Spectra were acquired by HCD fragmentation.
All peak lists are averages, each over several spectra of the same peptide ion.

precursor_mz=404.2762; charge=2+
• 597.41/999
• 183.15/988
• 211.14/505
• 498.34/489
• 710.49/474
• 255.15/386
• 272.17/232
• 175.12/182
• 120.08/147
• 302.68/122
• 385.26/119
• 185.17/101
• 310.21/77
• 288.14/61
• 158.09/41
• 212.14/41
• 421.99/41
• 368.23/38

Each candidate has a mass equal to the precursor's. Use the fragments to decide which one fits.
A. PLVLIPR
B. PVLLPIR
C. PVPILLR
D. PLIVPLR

Chosen: A (PLVLIPR). Matched fragment ions of the b and y series: 8 for A, 5 for B, 2 for C and 5 for D.

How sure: 99%
Identified fragments: 158.09 = y1-NH3 | 175.12 = y1 | 183.15 = a2 | 211.14 = b2 | 212.14 = b2 isotope | 255.15 = y2-NH3 | 272.17 = y2 | 310.21 = b3 | 368.23 = y3-NH3 | 385.26 = y3 | 498.34 = y4 | 597.41 = y5 | 710.49 = y6